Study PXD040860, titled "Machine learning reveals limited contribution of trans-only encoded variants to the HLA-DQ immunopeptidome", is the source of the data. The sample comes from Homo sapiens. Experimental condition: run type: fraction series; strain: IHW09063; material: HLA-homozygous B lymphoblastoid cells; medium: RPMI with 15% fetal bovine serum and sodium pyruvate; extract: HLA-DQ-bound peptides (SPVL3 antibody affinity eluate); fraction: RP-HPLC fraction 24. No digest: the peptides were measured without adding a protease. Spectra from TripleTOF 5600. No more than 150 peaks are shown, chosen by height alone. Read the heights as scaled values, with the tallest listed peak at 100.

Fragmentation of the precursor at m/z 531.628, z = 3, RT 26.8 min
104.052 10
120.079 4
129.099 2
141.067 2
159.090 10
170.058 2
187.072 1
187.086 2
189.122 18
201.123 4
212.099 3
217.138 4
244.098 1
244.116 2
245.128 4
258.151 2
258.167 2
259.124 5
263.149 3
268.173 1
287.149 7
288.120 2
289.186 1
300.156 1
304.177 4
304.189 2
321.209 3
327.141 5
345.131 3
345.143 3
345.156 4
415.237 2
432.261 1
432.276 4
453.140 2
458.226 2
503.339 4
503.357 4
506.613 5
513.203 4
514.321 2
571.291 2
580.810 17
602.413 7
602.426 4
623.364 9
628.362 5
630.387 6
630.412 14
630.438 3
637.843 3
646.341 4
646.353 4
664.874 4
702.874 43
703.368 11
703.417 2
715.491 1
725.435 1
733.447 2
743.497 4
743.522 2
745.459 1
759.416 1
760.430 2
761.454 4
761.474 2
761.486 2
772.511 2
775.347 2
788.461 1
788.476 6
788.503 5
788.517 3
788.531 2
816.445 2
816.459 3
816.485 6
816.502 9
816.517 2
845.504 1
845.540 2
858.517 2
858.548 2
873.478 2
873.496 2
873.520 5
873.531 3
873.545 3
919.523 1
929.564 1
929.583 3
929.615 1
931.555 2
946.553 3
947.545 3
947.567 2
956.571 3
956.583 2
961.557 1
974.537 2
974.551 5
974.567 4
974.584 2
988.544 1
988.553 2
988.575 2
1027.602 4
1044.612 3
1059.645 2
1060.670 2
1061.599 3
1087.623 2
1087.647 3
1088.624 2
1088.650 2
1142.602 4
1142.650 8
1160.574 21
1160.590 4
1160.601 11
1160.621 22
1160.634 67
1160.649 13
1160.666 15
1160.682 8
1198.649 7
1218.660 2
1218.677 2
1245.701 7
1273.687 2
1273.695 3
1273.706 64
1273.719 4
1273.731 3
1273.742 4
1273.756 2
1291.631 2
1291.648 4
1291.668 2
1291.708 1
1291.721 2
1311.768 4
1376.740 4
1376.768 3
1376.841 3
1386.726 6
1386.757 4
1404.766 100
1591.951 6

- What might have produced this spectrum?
  FRKVVWGTADIMIG, probability 0.99

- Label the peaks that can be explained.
  189.122 y2
304.177 b2
432.276 b3
630.412 b5
816.485 b6
873.520 b7
974.551 b8
1160.621 b10
580.810 b10^2+
1273.706 b11
1404.766 b12
702.874 b12^2+
759.416 b13^2+
287.149 b2-NH3
415.237 b3-NH3
514.321 b4-NH3
956.571 b8-H2O
1027.602 b9-H2O
1142.602 b10-H2O
628.362 b11-H2O^2+
1386.726 b12-H2O
602.413 a5
788.503 a6
845.504 a7
946.553 a8
1245.701 a11
1376.740 a12
187.072 int(AD)
217.138 int(IM-CO)
245.128 int(IM)
288.120 int(TAD)
300.156 int(ADI)
327.141 int(WGT-H2O)
345.143 int(GTAD)
345.156 int(WGT)
104.052 Imm-M
120.079 Imm-F
159.090 Imm-W
703.368 b12^2+ isotope
947.545 a8 isotope
947.567 a8 isotope

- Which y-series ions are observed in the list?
  y2.

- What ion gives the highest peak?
  For m/z 1404.766, the assignment is b12: the first 12 residues (FRKVVWGTADIM), charge 1+.

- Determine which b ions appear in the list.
  b2, b3, b5, b6, b7, b8, b10, b11, b12 and b13.